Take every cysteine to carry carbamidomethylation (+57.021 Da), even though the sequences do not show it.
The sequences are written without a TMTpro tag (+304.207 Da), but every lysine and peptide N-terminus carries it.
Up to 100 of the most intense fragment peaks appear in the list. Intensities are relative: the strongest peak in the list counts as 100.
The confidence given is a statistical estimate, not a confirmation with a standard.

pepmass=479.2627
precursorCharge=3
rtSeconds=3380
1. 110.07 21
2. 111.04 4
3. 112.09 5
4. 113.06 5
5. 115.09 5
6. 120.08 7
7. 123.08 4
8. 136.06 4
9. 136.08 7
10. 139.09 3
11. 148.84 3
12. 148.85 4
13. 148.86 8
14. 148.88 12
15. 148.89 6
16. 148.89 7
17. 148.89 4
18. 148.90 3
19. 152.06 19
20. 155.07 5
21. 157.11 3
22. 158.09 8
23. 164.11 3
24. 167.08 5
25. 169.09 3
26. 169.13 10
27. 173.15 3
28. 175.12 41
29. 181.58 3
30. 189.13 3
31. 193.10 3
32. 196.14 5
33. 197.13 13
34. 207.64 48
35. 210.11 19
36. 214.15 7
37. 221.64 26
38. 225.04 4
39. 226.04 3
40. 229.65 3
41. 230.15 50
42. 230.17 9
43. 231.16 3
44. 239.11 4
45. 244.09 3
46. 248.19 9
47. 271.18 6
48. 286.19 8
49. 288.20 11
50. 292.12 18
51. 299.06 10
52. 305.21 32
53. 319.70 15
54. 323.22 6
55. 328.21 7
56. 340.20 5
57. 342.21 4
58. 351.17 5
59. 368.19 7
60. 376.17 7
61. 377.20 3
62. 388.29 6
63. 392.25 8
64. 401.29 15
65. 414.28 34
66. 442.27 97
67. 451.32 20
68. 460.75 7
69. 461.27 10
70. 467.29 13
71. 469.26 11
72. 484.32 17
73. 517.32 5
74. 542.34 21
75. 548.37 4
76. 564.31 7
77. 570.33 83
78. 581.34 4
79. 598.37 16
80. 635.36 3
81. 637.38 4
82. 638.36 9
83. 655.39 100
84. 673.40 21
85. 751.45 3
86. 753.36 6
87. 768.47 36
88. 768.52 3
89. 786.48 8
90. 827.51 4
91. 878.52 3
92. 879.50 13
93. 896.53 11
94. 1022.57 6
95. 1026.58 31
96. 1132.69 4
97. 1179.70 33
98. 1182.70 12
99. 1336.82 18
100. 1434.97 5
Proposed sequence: HQIGNT[+79.9663]LIR (prob. 0.99)
Mods: phosphorylation on T6 | Formula: C53[13C]7H104N17[15N]2O19P | Mass error: -0.4 ppm | Intensity explained: 47% | Cleavages seen: 6 of 8 | Organism: Mus musculus | Precursor neutral mass: 1434.766 Da
Interpreted peaks: y6-H3PO4 = 655.39 | b1 = 442.27 | b2 = 570.33 | y1 = 175.12 | y7-H3PO4 = 768.47 | a1 = 414.28 | cleaved tag = 305.21 | b1 2+ = 221.64 | a2 = 542.34 | imm(H) = 110.07 | y4-H3PO4 = 484.32 | y5-H3PO4 = 598.37 | y3 = 401.29 | y2 = 288.20 | y8-H3PO4 = 896.53 | b6-H3PO4 2+ = 469.26 | y1-NH3 = 158.09 | y6 = 753.36 | y2-NH3 = 271.18 | imm(R-NH3) = 112.09 | b3 2+ = 342.21 | y1-H2O = 157.11

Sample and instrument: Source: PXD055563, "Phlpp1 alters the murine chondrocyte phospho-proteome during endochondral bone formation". The sample derives from Mus musculus. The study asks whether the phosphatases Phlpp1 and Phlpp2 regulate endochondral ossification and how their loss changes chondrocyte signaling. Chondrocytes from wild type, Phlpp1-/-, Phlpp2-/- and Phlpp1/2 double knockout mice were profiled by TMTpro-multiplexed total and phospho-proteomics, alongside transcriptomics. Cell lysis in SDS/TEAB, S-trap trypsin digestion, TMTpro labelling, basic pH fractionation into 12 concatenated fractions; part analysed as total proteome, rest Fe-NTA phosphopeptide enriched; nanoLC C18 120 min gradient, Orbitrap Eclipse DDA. The sample: material: chondrocytes; extract: phosphopeptide enriched (Fe-NTA); fraction: 08. The proteins had been digested by trypsin.